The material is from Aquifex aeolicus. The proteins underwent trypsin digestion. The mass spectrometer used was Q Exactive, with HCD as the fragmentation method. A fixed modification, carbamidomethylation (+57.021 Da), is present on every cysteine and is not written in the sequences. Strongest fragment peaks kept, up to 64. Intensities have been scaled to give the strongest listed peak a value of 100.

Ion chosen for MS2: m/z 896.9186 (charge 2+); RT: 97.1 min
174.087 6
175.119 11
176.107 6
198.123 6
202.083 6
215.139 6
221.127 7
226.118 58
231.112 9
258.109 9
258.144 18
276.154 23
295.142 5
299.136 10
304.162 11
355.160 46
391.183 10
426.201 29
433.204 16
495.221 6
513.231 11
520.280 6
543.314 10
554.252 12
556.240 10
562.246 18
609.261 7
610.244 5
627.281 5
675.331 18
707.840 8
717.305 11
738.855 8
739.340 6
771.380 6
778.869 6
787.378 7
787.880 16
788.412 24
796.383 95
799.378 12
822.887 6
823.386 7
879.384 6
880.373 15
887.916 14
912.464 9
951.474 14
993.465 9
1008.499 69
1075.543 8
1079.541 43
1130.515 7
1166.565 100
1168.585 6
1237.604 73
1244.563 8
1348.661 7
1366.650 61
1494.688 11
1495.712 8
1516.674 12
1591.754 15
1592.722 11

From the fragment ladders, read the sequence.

The 2+ precursor ion, m/z 896.9186, has neutral mass 1791.823 Da.

Reading from the C-terminal end, the y series starts at water plus a proton (19.018):
y1 175.119: +156.101 = R
y2 304.162: +129.043 = E
y3 433.204: +129.042 = E
y4 562.246: +129.042 = E
y5 675.331: +113.085 = L/I
y6 788.412: +113.081 = L/I
y7 951.474: +163.062 = Y
y8 1008.499: +57.025 = G
y9 1079.541: +71.042 = A
y10 1166.565: +87.024 = S
y11 1237.604: +71.039 = A
y12 1366.650: +129.046 = E
y14 1591.754: +225.104 = a gap, perhaps P + Q
Beyond the last y ion, up to the whole peptide (MH+): 201.08 = a gap, perhaps N + S

In the b series, reading runs from the N-terminus and begins at a proton (1.007):
b2 202.083: +201.076 = a gap, perhaps N + S
b3 299.136: +97.053 = P
b5 556.240: +257.104 = a gap, perhaps A + W, or E + Q
b6 627.281: +71.041 = A

The complement of y 1366.650 lies 128.05 from b 299.136: Q

What the steps support is [gap 201.076]PQEASAGYLLEEER; they leave the rest open. Mass does not tell L from I, so L stands for either.

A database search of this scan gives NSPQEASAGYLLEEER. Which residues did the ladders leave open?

201.076 Da is NS, whose residues add up to 201.075.
Total: 1791.828 Da calculated, 1791.823 Da from the precursor.

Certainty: very strong
Explained peaks: 175.119 [y1+ +R], 304.162 [y2+ +E], 433.204 [y3+ +E], 562.246 [y4+ +E], 675.331 [y5+ +L], 788.412 [y6+ +L], 951.474 [y7+ +Y], 1008.499 [y8+ +G], 1079.541 [y9+ +A], 1166.565 [y10+ +S], 1237.604 [y11+ +A], 1366.650 [y12+ +E], 1494.688 [y13+ +Q], 1591.754 [y14+ +P], 796.383 [y14++], 202.083 [b2+ +NS], 299.136 [b3+ +P], 556.240 [b5+ +QE], 627.281 [b6+ +A], 771.380 [y6-NH3+], 738.855 [y13-H2O++], 739.340 [y13-NH3++], 787.378 [y14-H2O++], 787.880 [y14-NH3++], 609.261 [b6-H2O+], 610.244 [b6-NH3+], 174.087 [a2+], 887.916 [precursor-H2O++], 198.123 [PQ-CO internal], 226.118 [PQ internal], 258.109 [QE internal], 355.160 [PQE internal], 426.201 [PQEA internal], 513.231 [PQEAS internal]